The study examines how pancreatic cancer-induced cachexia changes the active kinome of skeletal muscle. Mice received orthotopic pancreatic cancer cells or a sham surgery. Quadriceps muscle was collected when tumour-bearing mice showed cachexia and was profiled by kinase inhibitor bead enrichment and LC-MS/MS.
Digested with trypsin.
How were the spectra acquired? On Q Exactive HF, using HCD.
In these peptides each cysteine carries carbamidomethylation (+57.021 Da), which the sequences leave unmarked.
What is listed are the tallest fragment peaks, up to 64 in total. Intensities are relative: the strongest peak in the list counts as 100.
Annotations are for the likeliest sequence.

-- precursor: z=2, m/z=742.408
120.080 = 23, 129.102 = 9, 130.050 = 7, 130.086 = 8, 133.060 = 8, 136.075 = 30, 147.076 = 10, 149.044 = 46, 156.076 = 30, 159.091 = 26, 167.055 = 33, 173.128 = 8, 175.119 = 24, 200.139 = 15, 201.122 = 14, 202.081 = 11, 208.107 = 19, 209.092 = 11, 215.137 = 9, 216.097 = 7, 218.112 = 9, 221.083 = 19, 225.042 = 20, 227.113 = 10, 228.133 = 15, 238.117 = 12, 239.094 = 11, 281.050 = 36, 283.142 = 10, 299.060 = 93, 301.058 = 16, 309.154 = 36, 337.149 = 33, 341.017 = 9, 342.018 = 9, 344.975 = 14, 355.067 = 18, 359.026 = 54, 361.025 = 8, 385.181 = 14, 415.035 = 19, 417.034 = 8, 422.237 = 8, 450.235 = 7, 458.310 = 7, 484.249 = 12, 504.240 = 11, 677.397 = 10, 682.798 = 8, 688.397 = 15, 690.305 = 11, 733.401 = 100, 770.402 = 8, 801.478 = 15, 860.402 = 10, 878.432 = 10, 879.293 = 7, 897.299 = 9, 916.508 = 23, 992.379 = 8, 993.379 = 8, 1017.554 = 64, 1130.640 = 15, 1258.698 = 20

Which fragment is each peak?
175.119 [y(1)]; 458.310 [y(4)]; 688.397 [y(6)]; 801.478 [y(7)]; 916.508 [y(8)]; 1017.554 [y(9)]; 1130.640 [y(10)]; 1258.698 [y(12)]; 283.142 [b(3)]; 208.107 [b(2)-H2O]; 209.092 [b(2)-NH3]; 337.149 [b(4)-NH3]; 450.235 [b(5)-NH3]; 733.401 [precursor-H2O^2]

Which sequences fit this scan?
QPGAITDLTEAVLR (very high, 99%)